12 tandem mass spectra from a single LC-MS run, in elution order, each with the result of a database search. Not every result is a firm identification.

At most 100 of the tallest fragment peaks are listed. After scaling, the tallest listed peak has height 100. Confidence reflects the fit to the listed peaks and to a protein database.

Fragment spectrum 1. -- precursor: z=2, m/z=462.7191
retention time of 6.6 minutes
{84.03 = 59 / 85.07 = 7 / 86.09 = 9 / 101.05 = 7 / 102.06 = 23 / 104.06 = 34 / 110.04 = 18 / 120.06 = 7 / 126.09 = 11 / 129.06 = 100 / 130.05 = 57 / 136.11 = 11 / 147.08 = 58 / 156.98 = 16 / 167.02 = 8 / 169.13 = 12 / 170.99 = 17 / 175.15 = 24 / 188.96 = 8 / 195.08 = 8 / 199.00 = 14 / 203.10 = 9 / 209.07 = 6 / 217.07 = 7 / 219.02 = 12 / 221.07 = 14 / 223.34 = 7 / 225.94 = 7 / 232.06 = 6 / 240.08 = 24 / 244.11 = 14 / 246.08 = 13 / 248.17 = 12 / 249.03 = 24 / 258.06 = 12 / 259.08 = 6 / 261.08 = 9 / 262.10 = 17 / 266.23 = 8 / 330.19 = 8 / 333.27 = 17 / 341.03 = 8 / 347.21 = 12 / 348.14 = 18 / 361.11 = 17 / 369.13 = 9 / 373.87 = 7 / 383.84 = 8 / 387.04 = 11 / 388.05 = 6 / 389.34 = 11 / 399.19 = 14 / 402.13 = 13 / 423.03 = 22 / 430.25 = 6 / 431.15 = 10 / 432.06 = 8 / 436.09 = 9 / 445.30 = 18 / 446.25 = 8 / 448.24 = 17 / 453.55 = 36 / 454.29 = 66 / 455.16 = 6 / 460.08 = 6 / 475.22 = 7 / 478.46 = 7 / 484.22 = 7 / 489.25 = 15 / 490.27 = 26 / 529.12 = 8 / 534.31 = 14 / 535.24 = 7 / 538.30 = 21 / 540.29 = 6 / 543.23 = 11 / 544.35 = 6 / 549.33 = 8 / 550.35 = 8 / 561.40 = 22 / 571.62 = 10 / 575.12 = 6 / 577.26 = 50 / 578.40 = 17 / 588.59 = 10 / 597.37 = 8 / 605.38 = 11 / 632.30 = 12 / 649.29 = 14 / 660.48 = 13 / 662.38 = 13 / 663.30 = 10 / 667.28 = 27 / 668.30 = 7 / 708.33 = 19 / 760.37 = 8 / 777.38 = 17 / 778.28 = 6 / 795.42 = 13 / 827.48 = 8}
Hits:
  EKEDFEK	85%
Identified fragments:
mz,ion
102.06,a1
120.06,imm. F
129.06,y1-H2O
147.08,y1
240.08,b2-H2O
258.06,b2
369.13,b3-H2O
387.04,b3
423.03,y3
453.55,parent-H2O^2+
484.22,b4-H2O
538.30,y4
632.30,b5-NH3
649.29,b5
667.28,y5
668.30,y5 13C
760.37,b6-H2O
795.42,y6

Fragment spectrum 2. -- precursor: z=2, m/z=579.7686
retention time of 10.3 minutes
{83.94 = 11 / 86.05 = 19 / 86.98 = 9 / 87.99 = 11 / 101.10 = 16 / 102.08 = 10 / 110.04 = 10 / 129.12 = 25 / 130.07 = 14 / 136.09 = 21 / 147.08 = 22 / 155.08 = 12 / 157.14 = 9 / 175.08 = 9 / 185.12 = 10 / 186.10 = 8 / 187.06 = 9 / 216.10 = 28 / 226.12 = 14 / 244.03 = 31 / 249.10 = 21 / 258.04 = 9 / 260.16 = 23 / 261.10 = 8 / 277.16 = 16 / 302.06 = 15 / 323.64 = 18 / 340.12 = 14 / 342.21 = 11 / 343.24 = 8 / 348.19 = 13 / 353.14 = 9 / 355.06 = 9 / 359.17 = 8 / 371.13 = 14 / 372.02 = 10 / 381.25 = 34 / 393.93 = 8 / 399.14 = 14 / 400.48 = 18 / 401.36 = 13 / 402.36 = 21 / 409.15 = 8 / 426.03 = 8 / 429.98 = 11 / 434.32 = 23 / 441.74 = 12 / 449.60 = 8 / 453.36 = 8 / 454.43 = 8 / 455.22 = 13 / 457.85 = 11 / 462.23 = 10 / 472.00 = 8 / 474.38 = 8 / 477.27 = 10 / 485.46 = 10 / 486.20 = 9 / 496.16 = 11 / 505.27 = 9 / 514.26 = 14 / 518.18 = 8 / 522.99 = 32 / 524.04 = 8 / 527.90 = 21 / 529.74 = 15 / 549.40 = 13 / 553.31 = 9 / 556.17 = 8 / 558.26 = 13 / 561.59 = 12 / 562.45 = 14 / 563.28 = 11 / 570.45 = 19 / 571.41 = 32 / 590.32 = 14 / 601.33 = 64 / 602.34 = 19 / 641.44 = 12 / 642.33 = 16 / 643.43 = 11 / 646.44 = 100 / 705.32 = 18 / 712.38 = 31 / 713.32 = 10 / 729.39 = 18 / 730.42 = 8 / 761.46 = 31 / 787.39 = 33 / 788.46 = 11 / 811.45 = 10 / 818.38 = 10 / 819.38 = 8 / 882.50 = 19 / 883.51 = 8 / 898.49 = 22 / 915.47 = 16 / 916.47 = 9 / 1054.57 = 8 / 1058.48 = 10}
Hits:
  NEQGEPEDLK	99%
Identified fragments:
mz,ion
86.05,imm. L/I
147.08,y1
216.10,a2
226.12,b2-H2O
244.03,b2
260.16,y2
355.06,b3-NH3
486.20,y4-H2O
522.99,y9^2+
558.26,b5
601.33,y5
602.34,y5 13C
787.39,y7
788.46,y7 13C
915.47,y8
916.47,y8 13C

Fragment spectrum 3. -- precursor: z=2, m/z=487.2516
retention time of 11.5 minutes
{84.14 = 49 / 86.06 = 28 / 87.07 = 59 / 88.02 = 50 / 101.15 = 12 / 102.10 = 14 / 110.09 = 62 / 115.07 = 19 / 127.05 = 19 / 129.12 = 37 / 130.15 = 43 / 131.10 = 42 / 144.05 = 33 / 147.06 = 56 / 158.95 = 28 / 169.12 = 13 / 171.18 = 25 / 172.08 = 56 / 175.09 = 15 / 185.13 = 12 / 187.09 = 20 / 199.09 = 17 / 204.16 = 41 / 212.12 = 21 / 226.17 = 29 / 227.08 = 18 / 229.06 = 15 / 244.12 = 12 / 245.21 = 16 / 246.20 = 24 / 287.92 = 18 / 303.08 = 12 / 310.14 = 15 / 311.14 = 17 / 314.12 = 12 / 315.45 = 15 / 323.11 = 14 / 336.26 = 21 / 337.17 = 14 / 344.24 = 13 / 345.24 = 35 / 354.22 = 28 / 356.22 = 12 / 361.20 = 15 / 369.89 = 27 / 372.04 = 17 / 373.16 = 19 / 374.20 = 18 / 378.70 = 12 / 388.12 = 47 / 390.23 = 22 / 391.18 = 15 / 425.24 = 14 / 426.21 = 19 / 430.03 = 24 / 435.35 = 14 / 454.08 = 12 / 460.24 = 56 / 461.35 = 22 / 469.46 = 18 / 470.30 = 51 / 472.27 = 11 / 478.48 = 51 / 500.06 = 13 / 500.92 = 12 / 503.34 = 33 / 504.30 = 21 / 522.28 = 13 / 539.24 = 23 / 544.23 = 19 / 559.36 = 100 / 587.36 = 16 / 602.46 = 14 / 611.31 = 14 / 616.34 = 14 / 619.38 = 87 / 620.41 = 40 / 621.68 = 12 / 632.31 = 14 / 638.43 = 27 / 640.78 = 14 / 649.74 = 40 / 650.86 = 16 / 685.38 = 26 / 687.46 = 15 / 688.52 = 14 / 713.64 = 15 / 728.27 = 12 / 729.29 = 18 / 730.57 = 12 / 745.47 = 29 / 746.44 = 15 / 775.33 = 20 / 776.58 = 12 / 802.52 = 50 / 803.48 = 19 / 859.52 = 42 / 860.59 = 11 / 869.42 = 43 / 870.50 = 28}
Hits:
  NGGGEVDVVK	99%
Identified fragments:
mz,ion
87.07,a1
129.12,y1-H2O
144.05,a2
147.06,y1
172.08,b2
212.12,b3-NH3
229.06,b3
246.20,y2
345.24,y3
460.24,y4
461.35,y4 13C
478.48,parent-H2O^2+
559.36,y5
728.27,b8
745.47,y7
746.44,y7 13C
802.52,y8
803.48,y8 13C
859.52,y9
860.59,y9 13C

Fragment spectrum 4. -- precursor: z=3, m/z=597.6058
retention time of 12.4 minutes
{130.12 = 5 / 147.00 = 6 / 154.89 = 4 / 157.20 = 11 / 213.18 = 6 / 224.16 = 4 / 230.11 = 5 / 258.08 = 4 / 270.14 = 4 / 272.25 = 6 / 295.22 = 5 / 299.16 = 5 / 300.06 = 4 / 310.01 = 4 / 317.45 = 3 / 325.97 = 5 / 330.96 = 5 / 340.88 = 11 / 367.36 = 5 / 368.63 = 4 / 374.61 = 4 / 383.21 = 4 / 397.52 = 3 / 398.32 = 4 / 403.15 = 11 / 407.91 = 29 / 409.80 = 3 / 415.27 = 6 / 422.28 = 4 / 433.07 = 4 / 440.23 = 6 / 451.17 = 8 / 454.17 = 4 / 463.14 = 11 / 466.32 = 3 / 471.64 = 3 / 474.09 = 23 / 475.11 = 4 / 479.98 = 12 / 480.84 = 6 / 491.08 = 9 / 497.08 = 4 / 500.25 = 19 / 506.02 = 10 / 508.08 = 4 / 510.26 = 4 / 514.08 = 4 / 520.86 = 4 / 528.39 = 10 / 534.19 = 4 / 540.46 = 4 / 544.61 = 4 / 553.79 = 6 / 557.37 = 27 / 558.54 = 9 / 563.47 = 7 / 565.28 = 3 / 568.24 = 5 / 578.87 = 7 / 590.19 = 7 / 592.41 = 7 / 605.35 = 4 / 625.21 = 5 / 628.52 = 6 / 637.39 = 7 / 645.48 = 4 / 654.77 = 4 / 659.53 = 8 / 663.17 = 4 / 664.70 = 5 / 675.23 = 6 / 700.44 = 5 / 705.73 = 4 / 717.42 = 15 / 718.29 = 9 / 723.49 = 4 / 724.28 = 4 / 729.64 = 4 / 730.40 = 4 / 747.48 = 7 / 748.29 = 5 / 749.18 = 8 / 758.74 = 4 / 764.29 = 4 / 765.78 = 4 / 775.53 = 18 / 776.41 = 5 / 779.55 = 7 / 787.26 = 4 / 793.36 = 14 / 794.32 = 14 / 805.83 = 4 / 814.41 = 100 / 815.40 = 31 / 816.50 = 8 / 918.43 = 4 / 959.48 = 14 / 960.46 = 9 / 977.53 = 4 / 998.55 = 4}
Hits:
  QPAPGGGGGGGPSPC[Carbamidomethyl]GPGGGGR	99%
Identified fragments:
mz,ion
157.20,y1-H2O
403.15,y5
407.91,y9^2+
500.25,y6
528.39,y12^2+
557.37,y7
558.54,y7 13C
565.28,b7
717.42,y8
793.36,b11
814.41,y9
815.40,y9 13C
959.48,b13-H2O
960.46,b13-H2O 13C
977.53,b13
998.55,y11

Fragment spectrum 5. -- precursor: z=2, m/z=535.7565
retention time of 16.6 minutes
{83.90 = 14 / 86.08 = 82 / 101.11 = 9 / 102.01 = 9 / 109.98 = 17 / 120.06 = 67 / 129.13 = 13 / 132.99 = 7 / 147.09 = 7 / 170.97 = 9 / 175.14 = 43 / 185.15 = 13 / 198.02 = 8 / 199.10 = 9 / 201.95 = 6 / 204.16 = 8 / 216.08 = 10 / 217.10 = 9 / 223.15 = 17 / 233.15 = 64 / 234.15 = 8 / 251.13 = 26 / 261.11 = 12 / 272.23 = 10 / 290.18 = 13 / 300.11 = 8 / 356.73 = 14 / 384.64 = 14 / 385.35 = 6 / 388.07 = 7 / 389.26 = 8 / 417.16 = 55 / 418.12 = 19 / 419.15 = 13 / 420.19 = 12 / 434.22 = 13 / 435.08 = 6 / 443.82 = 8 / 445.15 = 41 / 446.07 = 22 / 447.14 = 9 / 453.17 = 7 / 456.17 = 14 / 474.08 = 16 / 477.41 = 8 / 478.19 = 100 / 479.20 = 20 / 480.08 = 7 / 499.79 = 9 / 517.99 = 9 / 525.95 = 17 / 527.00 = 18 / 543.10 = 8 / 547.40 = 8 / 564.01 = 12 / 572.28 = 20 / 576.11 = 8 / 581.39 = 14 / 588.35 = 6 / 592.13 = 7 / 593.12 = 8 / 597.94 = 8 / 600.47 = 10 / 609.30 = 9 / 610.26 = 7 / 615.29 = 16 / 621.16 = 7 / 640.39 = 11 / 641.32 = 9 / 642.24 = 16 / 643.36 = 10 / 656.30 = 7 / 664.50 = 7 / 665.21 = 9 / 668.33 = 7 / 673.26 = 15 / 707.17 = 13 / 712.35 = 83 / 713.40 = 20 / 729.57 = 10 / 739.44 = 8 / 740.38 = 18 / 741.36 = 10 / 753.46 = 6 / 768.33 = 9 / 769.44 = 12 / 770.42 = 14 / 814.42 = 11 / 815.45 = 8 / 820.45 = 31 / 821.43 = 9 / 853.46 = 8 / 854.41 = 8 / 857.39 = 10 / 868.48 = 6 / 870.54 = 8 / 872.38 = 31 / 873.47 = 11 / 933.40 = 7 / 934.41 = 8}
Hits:
  SSPSYAM[Oxidation]RR	40%
Identified fragments:
mz,ion
147.09,a2
175.14,y1 or b2
272.23,b3
356.73,y5^2+
478.19,y3
479.20,y3 13C
527.00,parent-H2O^2+
712.35,y5
713.40,y5 13C
740.38,b7
741.36,b7 13C
868.48,a8

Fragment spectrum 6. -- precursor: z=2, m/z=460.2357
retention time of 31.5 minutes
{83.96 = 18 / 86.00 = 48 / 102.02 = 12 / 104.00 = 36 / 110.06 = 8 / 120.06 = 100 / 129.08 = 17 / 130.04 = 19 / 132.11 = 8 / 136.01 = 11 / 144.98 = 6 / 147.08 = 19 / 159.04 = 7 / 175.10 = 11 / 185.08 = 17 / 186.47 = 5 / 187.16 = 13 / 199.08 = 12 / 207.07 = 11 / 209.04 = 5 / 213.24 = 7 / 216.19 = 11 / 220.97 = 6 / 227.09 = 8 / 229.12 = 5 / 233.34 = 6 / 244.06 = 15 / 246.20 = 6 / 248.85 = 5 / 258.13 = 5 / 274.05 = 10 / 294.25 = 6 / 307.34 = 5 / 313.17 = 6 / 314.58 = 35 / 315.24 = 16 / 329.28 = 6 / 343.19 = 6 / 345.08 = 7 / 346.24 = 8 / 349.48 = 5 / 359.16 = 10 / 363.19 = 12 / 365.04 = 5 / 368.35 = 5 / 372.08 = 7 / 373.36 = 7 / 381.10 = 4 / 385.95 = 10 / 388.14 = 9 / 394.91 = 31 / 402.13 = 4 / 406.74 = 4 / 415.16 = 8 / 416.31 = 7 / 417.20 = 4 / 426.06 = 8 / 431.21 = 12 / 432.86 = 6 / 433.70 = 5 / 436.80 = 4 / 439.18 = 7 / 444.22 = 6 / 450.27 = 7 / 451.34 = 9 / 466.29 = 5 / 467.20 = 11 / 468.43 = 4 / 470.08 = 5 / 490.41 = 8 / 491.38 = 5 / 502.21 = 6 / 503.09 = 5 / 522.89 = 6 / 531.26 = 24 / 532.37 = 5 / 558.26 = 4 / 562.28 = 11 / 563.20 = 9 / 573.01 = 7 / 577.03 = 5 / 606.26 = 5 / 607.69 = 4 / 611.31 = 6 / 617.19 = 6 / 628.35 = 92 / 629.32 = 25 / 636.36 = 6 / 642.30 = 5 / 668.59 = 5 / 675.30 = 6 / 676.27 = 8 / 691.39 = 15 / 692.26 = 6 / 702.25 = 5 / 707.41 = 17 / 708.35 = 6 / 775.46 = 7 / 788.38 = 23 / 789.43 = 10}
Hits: none found

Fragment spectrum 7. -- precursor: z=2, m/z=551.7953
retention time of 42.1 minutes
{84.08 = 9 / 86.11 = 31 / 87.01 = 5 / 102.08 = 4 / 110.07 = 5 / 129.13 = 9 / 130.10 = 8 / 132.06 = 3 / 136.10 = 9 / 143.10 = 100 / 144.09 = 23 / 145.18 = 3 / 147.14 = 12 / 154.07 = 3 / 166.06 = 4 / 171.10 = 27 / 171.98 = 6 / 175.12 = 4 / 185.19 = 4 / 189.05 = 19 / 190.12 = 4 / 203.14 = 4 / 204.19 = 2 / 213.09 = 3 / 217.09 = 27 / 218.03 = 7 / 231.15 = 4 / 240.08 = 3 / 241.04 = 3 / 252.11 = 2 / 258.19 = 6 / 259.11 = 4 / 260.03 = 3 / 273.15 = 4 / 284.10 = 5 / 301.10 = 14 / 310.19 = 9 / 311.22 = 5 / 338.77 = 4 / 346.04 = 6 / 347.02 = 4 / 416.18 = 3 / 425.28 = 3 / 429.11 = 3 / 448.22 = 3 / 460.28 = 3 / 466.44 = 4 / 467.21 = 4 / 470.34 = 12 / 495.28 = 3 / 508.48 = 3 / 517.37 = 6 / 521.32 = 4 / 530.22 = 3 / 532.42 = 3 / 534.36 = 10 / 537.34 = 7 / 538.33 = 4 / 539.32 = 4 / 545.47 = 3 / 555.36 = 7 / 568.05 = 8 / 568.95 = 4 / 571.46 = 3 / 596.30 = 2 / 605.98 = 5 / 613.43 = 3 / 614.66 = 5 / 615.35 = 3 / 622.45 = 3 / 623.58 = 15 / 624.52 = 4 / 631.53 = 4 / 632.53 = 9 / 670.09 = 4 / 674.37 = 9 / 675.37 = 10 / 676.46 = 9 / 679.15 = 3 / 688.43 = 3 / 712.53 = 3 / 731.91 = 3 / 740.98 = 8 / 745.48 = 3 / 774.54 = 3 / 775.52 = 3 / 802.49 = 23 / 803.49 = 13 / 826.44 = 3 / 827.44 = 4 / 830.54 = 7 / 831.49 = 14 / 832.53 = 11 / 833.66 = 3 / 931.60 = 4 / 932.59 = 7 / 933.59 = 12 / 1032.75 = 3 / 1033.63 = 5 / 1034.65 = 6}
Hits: no peptide assigned

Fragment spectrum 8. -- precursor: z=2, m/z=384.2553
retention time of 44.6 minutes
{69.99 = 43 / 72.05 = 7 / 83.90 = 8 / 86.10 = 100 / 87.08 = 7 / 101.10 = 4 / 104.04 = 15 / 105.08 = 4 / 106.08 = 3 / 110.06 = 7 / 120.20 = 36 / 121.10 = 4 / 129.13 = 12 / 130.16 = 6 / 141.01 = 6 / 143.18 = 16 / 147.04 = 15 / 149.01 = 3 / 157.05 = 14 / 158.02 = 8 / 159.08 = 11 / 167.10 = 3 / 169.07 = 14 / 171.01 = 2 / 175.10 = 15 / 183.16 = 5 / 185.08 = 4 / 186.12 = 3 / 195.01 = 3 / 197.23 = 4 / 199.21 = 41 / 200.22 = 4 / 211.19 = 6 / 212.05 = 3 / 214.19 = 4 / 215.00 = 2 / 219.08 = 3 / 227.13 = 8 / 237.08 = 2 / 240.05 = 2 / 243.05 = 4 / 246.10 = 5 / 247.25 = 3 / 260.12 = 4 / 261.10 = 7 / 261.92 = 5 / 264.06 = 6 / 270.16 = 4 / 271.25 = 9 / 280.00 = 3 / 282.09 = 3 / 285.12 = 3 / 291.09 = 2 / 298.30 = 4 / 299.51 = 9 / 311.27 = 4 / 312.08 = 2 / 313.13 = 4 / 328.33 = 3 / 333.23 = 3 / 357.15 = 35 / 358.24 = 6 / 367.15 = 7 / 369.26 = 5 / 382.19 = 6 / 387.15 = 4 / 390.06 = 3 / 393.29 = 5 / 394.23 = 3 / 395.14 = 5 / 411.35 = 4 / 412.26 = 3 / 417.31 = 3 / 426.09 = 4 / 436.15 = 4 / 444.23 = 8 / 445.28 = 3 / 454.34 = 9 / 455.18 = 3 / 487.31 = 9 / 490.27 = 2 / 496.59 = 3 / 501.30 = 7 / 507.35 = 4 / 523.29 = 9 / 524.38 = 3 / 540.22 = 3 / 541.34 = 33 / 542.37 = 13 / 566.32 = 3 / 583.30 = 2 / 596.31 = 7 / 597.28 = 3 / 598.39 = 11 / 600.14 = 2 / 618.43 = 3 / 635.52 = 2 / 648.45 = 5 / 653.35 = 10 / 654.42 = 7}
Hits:
  LLPSPLK	90%
Identified fragments:
mz,ion
69.99,imm. P
129.13,y1-H2O
147.04,y1
199.21,a2
227.13,b2
260.12,y2
271.25,y5^2+
357.15,y3
358.24,y3 13C
444.23,y4
445.28,y4 13C
490.27,b5-H2O
523.29,y5-H2O
524.38,y5-H2O 13C
541.34,y5
542.37,y5 13C

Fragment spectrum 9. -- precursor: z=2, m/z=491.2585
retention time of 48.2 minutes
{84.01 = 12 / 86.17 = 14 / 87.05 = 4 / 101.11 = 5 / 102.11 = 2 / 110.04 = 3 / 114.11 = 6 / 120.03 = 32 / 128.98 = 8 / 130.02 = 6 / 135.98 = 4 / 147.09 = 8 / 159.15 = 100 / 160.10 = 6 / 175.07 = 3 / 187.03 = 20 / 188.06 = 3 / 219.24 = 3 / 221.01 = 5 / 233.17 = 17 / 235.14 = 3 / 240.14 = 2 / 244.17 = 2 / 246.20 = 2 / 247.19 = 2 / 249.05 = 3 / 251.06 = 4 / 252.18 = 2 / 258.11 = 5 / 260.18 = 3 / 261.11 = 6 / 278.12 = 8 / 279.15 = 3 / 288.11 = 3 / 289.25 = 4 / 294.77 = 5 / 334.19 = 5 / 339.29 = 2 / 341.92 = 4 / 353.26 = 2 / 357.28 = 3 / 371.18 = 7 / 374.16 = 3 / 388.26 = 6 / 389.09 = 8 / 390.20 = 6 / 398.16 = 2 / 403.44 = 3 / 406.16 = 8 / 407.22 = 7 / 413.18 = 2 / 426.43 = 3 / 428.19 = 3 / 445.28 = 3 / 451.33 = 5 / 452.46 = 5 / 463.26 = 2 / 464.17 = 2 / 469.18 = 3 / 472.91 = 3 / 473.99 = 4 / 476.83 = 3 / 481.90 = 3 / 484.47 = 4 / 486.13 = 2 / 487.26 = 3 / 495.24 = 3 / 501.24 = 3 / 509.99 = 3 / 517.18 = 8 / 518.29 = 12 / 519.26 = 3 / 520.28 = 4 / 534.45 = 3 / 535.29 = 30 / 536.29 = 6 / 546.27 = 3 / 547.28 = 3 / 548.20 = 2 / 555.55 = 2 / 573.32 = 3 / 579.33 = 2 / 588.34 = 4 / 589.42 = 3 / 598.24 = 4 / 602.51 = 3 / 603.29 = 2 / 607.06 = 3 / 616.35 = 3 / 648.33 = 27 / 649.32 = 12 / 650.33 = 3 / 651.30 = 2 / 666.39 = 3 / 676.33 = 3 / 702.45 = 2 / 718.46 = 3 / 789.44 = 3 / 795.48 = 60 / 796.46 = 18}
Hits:
  SVFLEQMK	95%
Identified fragments:
mz,ion
86.17,imm. L/I
120.03,imm. F
128.98,y1-H2O
147.09,y1
159.15,a2
187.03,b2
261.11,y2-NH3
278.12,y2
334.19,b3
406.16,y3
517.18,y4-H2O
518.29,y4-NH3
519.26,y4-NH3 13C
535.29,y4
536.29,y4 13C
648.33,y5
649.32,y5 13C
795.48,y6
796.46,y6 13C

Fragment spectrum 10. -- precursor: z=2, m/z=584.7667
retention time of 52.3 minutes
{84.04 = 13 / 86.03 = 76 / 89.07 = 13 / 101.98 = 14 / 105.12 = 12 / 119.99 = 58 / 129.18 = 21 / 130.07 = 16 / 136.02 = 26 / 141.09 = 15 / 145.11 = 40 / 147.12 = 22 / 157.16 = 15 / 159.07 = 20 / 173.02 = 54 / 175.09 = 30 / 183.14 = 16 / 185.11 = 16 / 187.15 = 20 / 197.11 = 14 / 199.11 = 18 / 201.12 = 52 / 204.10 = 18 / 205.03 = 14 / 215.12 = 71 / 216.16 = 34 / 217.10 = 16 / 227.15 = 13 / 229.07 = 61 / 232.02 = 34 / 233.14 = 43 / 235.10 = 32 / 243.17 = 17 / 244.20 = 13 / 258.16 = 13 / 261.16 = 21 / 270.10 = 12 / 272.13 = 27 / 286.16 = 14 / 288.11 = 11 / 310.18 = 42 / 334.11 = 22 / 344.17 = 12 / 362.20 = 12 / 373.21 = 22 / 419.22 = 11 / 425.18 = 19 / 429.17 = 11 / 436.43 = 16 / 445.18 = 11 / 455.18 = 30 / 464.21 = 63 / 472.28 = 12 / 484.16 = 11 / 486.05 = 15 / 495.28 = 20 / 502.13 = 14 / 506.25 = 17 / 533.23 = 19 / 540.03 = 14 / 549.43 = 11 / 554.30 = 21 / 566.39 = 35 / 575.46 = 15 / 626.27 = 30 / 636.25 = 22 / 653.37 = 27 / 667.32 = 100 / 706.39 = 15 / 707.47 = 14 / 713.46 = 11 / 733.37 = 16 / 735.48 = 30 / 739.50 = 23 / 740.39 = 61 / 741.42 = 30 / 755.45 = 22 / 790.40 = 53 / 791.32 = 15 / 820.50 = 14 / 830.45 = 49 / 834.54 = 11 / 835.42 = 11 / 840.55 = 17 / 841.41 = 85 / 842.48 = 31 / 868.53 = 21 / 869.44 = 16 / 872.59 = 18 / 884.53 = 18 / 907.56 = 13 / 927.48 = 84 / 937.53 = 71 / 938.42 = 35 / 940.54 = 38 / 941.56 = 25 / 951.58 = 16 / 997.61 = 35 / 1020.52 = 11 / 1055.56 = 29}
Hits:
  AC[Carbamidomethyl]FGAENLMR	90%
Identified fragments:
mz,ion
86.03,imm. L/I
119.99,imm. F
157.16,y1-H2O
175.09,y1
204.10,a2
232.02,b2
288.11,y2-H2O
419.22,y3
533.23,y4
549.43,y9^2+
636.25,b6
733.37,y6
790.40,y7
791.32,y7 13C
937.53,y8
938.42,y8 13C

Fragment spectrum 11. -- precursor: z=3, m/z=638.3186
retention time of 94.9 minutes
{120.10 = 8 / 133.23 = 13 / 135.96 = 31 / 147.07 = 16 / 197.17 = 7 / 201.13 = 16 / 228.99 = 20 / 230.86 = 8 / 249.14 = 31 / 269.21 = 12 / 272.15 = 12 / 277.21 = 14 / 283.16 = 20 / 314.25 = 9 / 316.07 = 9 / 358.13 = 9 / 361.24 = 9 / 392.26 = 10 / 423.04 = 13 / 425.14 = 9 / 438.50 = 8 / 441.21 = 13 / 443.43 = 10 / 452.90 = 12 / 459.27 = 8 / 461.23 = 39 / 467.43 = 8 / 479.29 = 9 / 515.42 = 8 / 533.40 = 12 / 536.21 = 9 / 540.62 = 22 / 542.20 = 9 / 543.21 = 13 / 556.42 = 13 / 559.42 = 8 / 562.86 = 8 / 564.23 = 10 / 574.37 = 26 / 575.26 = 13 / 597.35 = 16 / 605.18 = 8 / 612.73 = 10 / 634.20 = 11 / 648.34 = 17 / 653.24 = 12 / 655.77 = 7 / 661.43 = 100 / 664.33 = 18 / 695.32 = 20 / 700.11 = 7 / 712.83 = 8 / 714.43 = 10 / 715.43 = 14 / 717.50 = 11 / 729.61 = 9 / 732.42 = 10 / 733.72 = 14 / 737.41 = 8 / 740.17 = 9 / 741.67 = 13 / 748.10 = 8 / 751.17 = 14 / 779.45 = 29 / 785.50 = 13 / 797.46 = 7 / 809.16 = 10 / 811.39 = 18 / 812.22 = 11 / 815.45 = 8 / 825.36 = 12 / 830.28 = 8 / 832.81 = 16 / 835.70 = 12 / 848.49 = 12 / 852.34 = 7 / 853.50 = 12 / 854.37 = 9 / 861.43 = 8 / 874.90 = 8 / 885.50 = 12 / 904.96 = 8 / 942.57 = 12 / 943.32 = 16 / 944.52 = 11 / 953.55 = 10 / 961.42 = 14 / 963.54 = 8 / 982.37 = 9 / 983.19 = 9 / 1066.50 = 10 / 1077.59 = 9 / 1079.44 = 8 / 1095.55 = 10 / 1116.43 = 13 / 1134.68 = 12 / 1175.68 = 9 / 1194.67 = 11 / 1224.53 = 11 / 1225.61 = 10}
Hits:
  YLDSIPPGQYMDSSLVK	99%
Identified fragments:
mz,ion
135.96,imm. Y
147.07,y1
249.14,a2
277.21,b2
392.26,b3
461.23,b4-H2O
479.29,b4
533.40,y5
564.23,y10^2+ or a5
574.37,b5-H2O
575.26,b5-H2O 13C
612.73,y11^2+
648.34,y6
661.43,y12^2+
779.45,y7
874.90,b16-H2O^2+
942.57,y8
1134.68,b10
1224.53,y11
1225.61,y11 13C

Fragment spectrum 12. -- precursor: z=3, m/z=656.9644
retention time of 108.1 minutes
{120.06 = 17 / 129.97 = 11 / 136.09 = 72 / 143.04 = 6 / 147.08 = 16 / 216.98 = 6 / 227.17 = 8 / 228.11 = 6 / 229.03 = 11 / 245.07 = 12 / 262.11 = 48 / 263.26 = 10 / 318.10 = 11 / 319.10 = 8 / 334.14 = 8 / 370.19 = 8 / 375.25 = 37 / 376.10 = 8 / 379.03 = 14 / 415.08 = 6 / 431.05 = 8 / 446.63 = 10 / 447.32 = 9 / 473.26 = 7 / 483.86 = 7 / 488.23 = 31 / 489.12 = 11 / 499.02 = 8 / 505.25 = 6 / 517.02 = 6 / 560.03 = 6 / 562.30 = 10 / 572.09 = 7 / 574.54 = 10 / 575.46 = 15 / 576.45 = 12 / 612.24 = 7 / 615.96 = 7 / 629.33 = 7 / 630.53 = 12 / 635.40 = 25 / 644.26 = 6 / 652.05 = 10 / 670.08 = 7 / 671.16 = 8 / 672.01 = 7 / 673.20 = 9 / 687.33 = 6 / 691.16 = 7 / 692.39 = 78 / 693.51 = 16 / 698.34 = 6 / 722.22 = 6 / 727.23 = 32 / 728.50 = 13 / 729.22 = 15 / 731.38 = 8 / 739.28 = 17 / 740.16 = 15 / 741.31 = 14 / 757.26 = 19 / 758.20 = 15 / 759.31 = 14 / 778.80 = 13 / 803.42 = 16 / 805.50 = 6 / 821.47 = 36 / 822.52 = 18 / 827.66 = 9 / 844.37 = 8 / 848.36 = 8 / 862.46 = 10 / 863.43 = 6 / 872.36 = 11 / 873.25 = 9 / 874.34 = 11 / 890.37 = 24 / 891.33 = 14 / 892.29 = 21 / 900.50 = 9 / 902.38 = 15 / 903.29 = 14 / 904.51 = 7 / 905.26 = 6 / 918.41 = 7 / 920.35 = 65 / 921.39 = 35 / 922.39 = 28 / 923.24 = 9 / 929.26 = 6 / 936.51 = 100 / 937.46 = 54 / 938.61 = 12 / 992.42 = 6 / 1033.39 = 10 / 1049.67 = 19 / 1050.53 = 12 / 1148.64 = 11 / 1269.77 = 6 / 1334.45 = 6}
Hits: unassigned

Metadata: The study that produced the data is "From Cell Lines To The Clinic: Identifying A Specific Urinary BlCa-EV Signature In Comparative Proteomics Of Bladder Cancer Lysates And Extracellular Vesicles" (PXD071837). The specimen is from Homo sapiens. Proteins were subjected to digestion with trypsin. MS2 spectra: HCD, acquired on Orbitrap Eclipse. The fragment scans are low resolution (about ±0.5 m/z).